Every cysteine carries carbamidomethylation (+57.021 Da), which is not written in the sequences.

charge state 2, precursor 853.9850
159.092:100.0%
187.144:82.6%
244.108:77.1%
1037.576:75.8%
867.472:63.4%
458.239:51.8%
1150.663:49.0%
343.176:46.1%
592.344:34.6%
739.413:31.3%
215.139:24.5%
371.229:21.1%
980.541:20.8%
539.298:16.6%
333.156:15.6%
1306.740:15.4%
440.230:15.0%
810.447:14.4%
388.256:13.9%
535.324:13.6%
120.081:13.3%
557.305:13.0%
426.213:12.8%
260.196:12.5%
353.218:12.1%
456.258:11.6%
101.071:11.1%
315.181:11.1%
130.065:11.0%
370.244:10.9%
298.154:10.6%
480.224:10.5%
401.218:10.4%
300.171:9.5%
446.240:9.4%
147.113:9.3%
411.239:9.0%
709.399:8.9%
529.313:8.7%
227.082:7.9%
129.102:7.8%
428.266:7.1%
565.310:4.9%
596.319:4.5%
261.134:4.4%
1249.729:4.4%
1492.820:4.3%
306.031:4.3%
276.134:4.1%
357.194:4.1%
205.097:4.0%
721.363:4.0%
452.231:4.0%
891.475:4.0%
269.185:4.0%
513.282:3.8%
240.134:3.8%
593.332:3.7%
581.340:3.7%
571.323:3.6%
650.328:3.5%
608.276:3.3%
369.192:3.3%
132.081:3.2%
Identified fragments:
| m/z | ion |
|---|---|
| 101.071 | Q immonium |
| 120.081 | F immonium |
| 129.102 | y1-H2O |
| 147.113 | y1 |
| 159.092 | W immonium |
| 187.144 | a2 |
| 205.097 | int. FG |
| 215.139 | b2 |
| 244.108 | int. WG |
| 260.196 | y2 |
| 276.134 | int. FQ |
| 300.171 | int. IW |
| 333.156 | int. GFQ |
| 343.176 | int. WGV |
| 357.194 | int. IWG |
| 370.244 | y3-H2O |
| 371.229 | y3-NH3 |
| 388.256 | y3 |
| 401.218 | b3 |
| 440.230 | b4-H2O |
| 446.240 | int. GFQL |
| 456.258 | int. IWGV |
| 458.239 | b4 |
| 480.224 | int. FGFQ |
| 529.313 | a5 |
| 535.324 | y4 |
| 539.298 | b5-H2O |
| 557.305 | b5 |
| 592.344 | y5 |
| 709.399 | b7-H2O |
| 739.413 | y6 |
| 810.447 | y7 |
| 867.472 | y8 |
| 1037.576 | y10 |
| 1150.663 | y11 |
| 1249.729 | y12 |
| 1306.740 | y13 |
| 1492.820 | y14 |
Peptide call: TIWGVLGLGAFGFQLK (prob. 0.99)
Chemical formula: C84H127N19O19
Mass error: -0.1 ppm
Backbone bonds with an ion: 13 of 15
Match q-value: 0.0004
Protein match: 3'(2'),5'-bisphosphate nucleotidase 1 (BPNT1, O95861)
Taxon: Homo sapiens
Neutral mass: 1705.955 Da
Order not fixed by the main ion series: T1-I2, G7-L8

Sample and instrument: Organism(s): Homo sapiens. Peptides were produced with trypsin as the protease. Measurements were performed with Q Exactive HF as the instrument.